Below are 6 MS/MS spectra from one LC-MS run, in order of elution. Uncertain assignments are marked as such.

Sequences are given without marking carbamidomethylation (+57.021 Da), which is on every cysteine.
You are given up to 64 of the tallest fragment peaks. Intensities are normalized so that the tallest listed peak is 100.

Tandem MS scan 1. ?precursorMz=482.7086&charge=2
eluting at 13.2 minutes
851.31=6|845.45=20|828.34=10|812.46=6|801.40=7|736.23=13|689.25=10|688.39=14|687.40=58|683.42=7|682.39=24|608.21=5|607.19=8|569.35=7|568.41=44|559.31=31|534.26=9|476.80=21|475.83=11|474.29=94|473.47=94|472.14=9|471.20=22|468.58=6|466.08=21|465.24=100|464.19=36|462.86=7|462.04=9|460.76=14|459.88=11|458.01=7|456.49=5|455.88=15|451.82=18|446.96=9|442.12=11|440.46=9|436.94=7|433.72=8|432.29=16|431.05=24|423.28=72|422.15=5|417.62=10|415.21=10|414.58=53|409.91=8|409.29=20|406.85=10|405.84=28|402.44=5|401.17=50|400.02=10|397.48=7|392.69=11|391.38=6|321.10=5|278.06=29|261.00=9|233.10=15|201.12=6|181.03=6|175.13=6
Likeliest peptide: LDESEDEK
Match probability: 0.40
Competing matches: LDDSEEEK [0.40]
Observed mass: 963.403 Da
Peak labels, assuming the first:
851.31=6 = y7|845.45=20 = n/a|828.34=10 = n/a|812.46=6 = n/a|801.40=7 = n/a|736.23=13 = y6|689.25=10 = n/a|688.39=14 = n/a|687.40=58 = n/a|683.42=7 = n/a|682.39=24 = n/a|608.21=5 = n/a|607.19=8 = y5|569.35=7 = n/a|568.41=44 = n/a|559.31=31 = n/a|534.26=9 = n/a|476.80=21 = n/a|475.83=11 = n/a|474.29=94 = n/a|473.47=94 = p-H2O++|472.14=9 = n/a|471.20=22 = n/a|468.58=6 = n/a|466.08=21 = n/a|465.24=100 = n/a|464.19=36 = n/a|462.86=7 = n/a|462.04=9 = n/a|460.76=14 = n/a|459.88=11 = n/a|458.01=7 = n/a|456.49=5 = n/a|455.88=15 = n/a|451.82=18 = n/a|446.96=9 = n/a|442.12=11 = n/a|440.46=9 = n/a|436.94=7 = n/a|433.72=8 = n/a|432.29=16 = n/a|431.05=24 = n/a|423.28=72 = n/a|422.15=5 = n/a|417.62=10 = n/a|415.21=10 = n/a|414.58=53 = n/a|409.91=8 = n/a|409.29=20 = n/a|406.85=10 = n/a|405.84=28 = n/a|402.44=5 = n/a|401.17=50 = n/a|400.02=10 = n/a|397.48=7 = n/a|392.69=11 = n/a|391.38=6 = y3|321.10=5 = n/a|278.06=29 = n/a|261.00=9 = n/a|233.10=15 = n/a|201.12=6 = a2|181.03=6 = n/a|175.13=6 = n/a

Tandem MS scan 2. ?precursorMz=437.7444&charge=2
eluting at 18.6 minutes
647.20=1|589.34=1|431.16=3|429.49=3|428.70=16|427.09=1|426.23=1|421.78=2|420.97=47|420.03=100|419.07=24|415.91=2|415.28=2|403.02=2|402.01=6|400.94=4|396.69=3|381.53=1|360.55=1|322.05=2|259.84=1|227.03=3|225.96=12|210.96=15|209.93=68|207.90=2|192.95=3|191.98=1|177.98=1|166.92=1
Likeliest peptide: no reliable match
Observed mass: 873.474 Da

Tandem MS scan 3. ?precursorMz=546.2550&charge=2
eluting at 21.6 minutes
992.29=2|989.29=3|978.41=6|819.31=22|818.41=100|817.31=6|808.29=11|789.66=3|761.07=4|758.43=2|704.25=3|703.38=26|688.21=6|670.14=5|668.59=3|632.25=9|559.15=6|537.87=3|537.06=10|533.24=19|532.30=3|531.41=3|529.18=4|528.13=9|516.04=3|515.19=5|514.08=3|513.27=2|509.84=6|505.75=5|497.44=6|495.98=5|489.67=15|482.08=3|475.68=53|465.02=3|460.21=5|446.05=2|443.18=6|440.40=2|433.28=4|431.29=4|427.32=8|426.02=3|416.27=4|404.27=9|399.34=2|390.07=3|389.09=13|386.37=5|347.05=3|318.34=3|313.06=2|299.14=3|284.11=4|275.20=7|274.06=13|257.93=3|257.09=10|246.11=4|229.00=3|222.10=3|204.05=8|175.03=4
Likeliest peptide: LCDAVEEQK
Match probability: 0.99
Competing matches: -
Modifications: only the fixed ones
Calculated mass: 1090.4965 Da
Precursor error: -0.9 ppm
Matched intensity: 57%
Observed mass: 1090.495 Da
Order not fixed by the main ion series: Q8-K9
Peak labels:
992.29=2 = n/a|989.29=3 = n/a|978.41=6 = y8|819.31=22 = y7 13C|818.41=100 = y7|817.31=6 = b7|808.29=11 = n/a|789.66=3 = n/a|761.07=4 = n/a|758.43=2 = n/a|704.25=3 = y6 13C|703.38=26 = y6|688.21=6 = b6|670.14=5 = n/a|668.59=3 = n/a|632.25=9 = y5|559.15=6 = b5|537.87=3 = n/a|537.06=10 = p-H2O++|533.24=19 = y4|532.30=3 = n/a|531.41=3 = n/a|529.18=4 = n/a|528.13=9 = n/a|516.04=3 = n/a|515.19=5 = y4-H2O|514.08=3 = n/a|513.27=2 = n/a|509.84=6 = n/a|505.75=5 = n/a|497.44=6 = n/a|495.98=5 = n/a|489.67=15 = y8++|482.08=3 = n/a|475.68=53 = n/a|465.02=3 = n/a|460.21=5 = b4|446.05=2 = n/a|443.18=6 = n/a|440.40=2 = n/a|433.28=4 = n/a|431.29=4 = n/a|427.32=8 = n/a|426.02=3 = n/a|416.27=4 = n/a|404.27=9 = y3|399.34=2 = n/a|390.07=3 = b3 13C|389.09=13 = b3|386.37=5 = n/a|347.05=3 = n/a|318.34=3 = n/a|313.06=2 = n/a|299.14=3 = n/a|284.11=4 = n/a|275.20=7 = y2|274.06=13 = b2|257.93=3 = n/a|257.09=10 = y2-H2O|246.11=4 = a2|229.00=3 = n/a|222.10=3 = n/a|204.05=8 = n/a|175.03=4 = n/a

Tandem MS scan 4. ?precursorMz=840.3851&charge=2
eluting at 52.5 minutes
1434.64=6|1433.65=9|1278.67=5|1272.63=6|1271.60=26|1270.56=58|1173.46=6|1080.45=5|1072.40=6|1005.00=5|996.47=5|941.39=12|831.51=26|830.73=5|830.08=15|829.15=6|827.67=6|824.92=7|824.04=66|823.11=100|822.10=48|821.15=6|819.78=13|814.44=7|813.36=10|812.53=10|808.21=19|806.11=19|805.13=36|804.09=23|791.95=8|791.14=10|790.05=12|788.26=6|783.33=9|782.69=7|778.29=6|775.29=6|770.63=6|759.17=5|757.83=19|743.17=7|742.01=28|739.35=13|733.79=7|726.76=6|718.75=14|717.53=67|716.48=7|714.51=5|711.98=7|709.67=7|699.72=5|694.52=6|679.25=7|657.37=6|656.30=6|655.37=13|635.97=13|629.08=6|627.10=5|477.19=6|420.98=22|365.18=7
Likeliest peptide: VFYPTMYATESENK
Match probability: 0.98
Competing matches: -
Modifications: none
Calculated mass: 1678.7549 Da
Precursor error: +0.5 ppm
Matched intensity: 27%
Observed mass: 1678.756 Da
Order not fixed by the main ion series: V1-F2, A8-E10, S11-K14
Peak labels:
1434.64=6 = y12 13C|1433.65=9 = y12|1278.67=5 = n/a|1272.63=6 = n/a|1271.60=26 = y11 13C|1270.56=58 = y11|1173.46=6 = y10|1080.45=5 = n/a|1072.40=6 = y9|1005.00=5 = n/a|996.47=5 = n/a|941.39=12 = y8|831.51=26 = p-H2O++|830.73=5 = n/a|830.08=15 = n/a|829.15=6 = n/a|827.67=6 = n/a|824.92=7 = n/a|824.04=66 = n/a|823.11=100 = n/a|822.10=48 = n/a|821.15=6 = n/a|819.78=13 = n/a|814.44=7 = n/a|813.36=10 = n/a|812.53=10 = n/a|808.21=19 = n/a|806.11=19 = n/a|805.13=36 = n/a|804.09=23 = n/a|791.95=8 = n/a|791.14=10 = n/a|790.05=12 = n/a|788.26=6 = n/a|783.33=9 = n/a|782.69=7 = n/a|778.29=6 = y7|775.29=6 = n/a|770.63=6 = n/a|759.17=5 = n/a|757.83=19 = n/a|743.17=7 = n/a|742.01=28 = n/a|739.35=13 = b6|733.79=7 = n/a|726.76=6 = n/a|718.75=14 = n/a|717.53=67 = y12++|716.48=7 = n/a|714.51=5 = n/a|711.98=7 = n/a|709.67=7 = n/a|699.72=5 = n/a|694.52=6 = n/a|679.25=7 = n/a|657.37=6 = n/a|656.30=6 = n/a|655.37=13 = n/a|635.97=13 = y11++|629.08=6 = n/a|627.10=5 = n/a|477.19=6 = y4|420.98=22 = n/a|365.18=7 = n/a

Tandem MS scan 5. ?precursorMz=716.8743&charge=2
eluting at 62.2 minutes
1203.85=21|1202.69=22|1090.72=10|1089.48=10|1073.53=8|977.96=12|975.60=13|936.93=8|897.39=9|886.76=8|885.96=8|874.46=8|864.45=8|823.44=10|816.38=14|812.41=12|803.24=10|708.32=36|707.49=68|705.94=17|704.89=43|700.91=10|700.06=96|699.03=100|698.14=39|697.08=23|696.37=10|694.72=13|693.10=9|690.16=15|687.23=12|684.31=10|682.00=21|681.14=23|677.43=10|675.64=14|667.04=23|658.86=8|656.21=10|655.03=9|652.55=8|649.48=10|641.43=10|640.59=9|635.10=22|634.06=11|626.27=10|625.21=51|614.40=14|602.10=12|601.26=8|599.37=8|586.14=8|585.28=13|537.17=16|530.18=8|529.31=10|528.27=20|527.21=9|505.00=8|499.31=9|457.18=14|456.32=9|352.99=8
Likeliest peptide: DAGVLISYDPNLR
Match probability: 0.50
Competing matches: -
Observed mass: 1431.734 Da
Peak labels:
1203.85=21 = n/a|1202.69=22 = n/a|1090.72=10 = n/a|1089.48=10 = n/a|1073.53=8 = y9-NH3|977.96=12 = n/a|975.60=13 = n/a|936.93=8 = n/a|897.39=9 = n/a|886.76=8 = n/a|885.96=8 = n/a|874.46=8 = n/a|864.45=8 = y7|823.44=10 = n/a|816.38=14 = n/a|812.41=12 = n/a|803.24=10 = n/a|708.32=36 = n/a|707.49=68 = p-H2O++|705.94=17 = n/a|704.89=43 = n/a|700.91=10 = n/a|700.06=96 = n/a|699.03=100 = n/a|698.14=39 = n/a|697.08=23 = n/a|696.37=10 = n/a|694.72=13 = n/a|693.10=9 = n/a|690.16=15 = n/a|687.23=12 = n/a|684.31=10 = n/a|682.00=21 = n/a|681.14=23 = n/a|677.43=10 = n/a|675.64=14 = n/a|667.04=23 = n/a|658.86=8 = n/a|656.21=10 = b7|655.03=9 = n/a|652.55=8 = n/a|649.48=10 = n/a|641.43=10 = n/a|640.59=9 = n/a|635.10=22 = n/a|634.06=11 = n/a|626.27=10 = n/a|625.21=51 = n/a|614.40=14 = y5|602.10=12 = n/a|601.26=8 = n/a|599.37=8 = n/a|586.14=8 = n/a|585.28=13 = n/a|537.17=16 = n/a|530.18=8 = n/a|529.31=10 = n/a|528.27=20 = n/a|527.21=9 = n/a|505.00=8 = n/a|499.31=9 = y4|457.18=14 = n/a|456.32=9 = b5|352.99=8 = n/a

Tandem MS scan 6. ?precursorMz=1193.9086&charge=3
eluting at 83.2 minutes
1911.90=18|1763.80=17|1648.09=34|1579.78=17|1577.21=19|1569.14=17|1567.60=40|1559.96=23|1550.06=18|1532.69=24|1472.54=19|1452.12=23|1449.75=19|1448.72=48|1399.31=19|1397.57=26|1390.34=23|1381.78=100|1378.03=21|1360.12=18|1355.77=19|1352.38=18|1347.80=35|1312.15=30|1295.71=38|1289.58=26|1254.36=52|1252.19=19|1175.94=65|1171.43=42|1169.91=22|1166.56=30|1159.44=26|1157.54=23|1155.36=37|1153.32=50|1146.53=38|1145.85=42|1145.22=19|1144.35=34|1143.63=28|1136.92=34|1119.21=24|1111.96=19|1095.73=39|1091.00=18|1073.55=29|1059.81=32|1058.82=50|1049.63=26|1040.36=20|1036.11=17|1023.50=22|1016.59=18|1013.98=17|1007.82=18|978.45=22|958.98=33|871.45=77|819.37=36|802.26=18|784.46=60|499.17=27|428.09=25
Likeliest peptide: GPASSSNAFPGVAFGDTTVIDDALTETSSPTSAPVGR
Match probability: 0.90
Competing matches: -
Modifications: none
Calculated mass: 3578.7013 Da
Precursor error: +0.8 ppm
Matched intensity: 22%
Observed mass: 3578.704 Da
Order not fixed by the main ion series: G1-F9, P10-A13, D16-V19, I20-L24, T25-S28, P30-S32, P34-R37
Peak labels:
1911.90=18 = n/a|1763.80=17 = b19|1648.09=34 = n/a|1579.78=17 = n/a|1577.21=19 = b33++|1569.14=17 = n/a|1567.60=40 = n/a|1559.96=23 = n/a|1550.06=18 = n/a|1532.69=24 = n/a|1472.54=19 = n/a|1452.12=23 = n/a|1449.75=19 = n/a|1448.72=48 = n/a|1399.31=19 = n/a|1397.57=26 = n/a|1390.34=23 = n/a|1381.78=100 = n/a|1378.03=21 = n/a|1360.12=18 = n/a|1355.77=19 = n/a|1352.38=18 = n/a|1347.80=35 = b15|1312.15=30 = n/a|1295.71=38 = n/a|1289.58=26 = y13|1254.36=52 = n/a|1252.19=19 = b26-H2O++|1175.94=65 = n/a|1171.43=42 = n/a|1169.91=22 = n/a|1166.56=30 = n/a|1159.44=26 = n/a|1157.54=23 = n/a|1155.36=37 = n/a|1153.32=50 = n/a|1146.53=38 = b24++|1145.85=42 = y23++|1145.22=19 = n/a|1144.35=34 = n/a|1143.63=28 = b13|1136.92=34 = n/a|1119.21=24 = n/a|1111.96=19 = n/a|1095.73=39 = n/a|1091.00=18 = n/a|1073.55=29 = n/a|1059.81=32 = n/a|1058.82=50 = n/a|1049.63=26 = n/a|1040.36=20 = n/a|1036.11=17 = n/a|1023.50=22 = n/a|1016.59=18 = n/a|1013.98=17 = n/a|1007.82=18 = n/a|978.45=22 = n/a|958.98=33 = n/a|871.45=77 = y9|819.37=36 = b9|802.26=18 = n/a|784.46=60 = y8|499.17=27 = y5|428.09=25 = n/a

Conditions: Peptides were generated by digestion with trypsin. Spectra were acquired by CID fragmentation. MS2 resolution: low (0.5 m/z tolerance).